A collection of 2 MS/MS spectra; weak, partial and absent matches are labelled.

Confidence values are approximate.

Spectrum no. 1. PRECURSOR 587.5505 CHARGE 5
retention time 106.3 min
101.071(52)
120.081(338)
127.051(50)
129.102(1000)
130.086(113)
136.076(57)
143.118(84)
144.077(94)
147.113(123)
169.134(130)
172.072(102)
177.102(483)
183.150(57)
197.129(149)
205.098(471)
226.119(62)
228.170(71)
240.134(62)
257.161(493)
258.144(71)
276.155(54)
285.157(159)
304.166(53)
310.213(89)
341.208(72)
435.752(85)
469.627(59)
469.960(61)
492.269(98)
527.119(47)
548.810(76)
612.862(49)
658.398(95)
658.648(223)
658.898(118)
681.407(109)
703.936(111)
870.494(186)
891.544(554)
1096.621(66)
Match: GFVPQKGRSDTLIKPVLVKPEGVLVEK (prob. 60%)
Ion assignments: imm Q 101.071, imm F 120.081, y1-H2O 129.102, y1-NH3 130.086, y1 147.113, a2 177.102, b2 205.098, y2-H2O 258.144, y2 276.155, b3 304.166, PVL internal 310.213, b8^2 435.752, y13^3 469.627, y13^3+i 469.960, y13^2 703.936, b8 870.494

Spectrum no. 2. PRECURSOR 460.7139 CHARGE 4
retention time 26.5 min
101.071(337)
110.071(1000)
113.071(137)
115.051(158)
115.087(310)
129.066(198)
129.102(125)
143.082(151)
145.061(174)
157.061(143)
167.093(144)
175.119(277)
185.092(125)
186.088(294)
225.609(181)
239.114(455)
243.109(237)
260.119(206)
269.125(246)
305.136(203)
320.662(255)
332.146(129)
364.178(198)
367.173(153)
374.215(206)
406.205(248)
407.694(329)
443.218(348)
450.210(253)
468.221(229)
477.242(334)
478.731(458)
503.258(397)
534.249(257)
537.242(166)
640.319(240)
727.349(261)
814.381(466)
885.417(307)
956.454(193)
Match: HTQTSSGGQAASSHEQAR (prob. 99%)
Ion assignments: imm Q 101.071, imm H 110.071, GG internal 115.051, AA-CO internal 115.087, AA internal 143.082, SG internal 145.061, y1 175.119, GQ internal 186.088, b4-H2O^2 225.609, b2 239.114, GGQ internal 243.109, b5-H2O^2 269.125, y5^2 320.662, y6^2 364.178, b3 367.173, y3 374.215, y7^2 407.694, b4-H2O 450.210, b4 468.221, y9^2 478.731, y4 503.258, y10-NH3^2 534.249, b5-H2O 537.242, y5 640.319, y6 727.349, y7 814.381, y8 885.417, y9 956.454

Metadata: Source organism: Homo sapiens. Tape-stripped stratum corneum; RapiGest extraction with sonication and heating, TCEP reduction, iodoacetamide alkylation, trypsin digestion, Oasis HLB desalting; label-free LC-MS/MS on Q Exactive. Protease: trypsin. Peptides were fragmented with HCD and the spectra were recorded on Q Exactive.